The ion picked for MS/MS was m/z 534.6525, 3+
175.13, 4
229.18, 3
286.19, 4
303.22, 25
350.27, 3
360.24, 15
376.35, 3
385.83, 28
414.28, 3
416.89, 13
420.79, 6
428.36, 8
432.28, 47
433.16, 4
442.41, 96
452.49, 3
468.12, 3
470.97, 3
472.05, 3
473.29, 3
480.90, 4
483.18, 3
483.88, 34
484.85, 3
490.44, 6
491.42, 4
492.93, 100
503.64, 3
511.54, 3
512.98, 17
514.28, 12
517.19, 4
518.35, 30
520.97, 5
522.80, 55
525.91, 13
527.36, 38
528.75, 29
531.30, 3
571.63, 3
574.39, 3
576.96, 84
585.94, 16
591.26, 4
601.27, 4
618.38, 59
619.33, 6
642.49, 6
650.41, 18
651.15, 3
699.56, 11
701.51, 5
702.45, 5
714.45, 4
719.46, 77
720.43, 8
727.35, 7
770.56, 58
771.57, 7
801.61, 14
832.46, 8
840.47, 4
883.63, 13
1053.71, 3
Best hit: (tmt)-LSVLGAITSVQ(deam)QR (very strong)
Modified residues: a TMT 6/10/11-plex tag on the N-terminus and deamidation on Q11
Monoisotopic mass: 1600.9351 Da
Precursor error: +0.3 ppm
Share of listed intensity explained: 76%
Cleavages seen: 9 of 12
Protein: Eukaryotic peptide chain release factor subunit 1 (ETF1, P62495)
Order not shown by the fragments: L1-L4
Ions assigned:
175.13,y1
303.22,y2
432.28,y3
531.30,y4
618.38,y5
719.46,y6
360.24,y6++
832.46,y7
416.89,y7++
452.49,y8++
480.90,y9++
642.49,b4
699.56,b5
770.56,b6
385.83,b6++
883.63,b7
442.41,b7++
492.93,b8++
585.94,b10++
650.41,b11++
714.45,b12++
286.19,y2-NH3
414.28,y3-H2O
514.28,y4-NH3
483.88,b8-H2O++
1053.71,b9-H2O
527.36,b9-H2O++
576.96,b10-H2O++
433.16,y3 M+1
619.33,y5 M+1
720.43,y6 M+1
771.57,b6 M+1

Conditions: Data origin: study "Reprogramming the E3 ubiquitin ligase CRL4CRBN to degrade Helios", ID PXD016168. Species of origin: Homo sapiens. The peptides result from digestion with trypsin. MS2 spectra: CID, acquired on Orbitrap Fusion Lumos. Fragment tolerance: 0.5 m/z.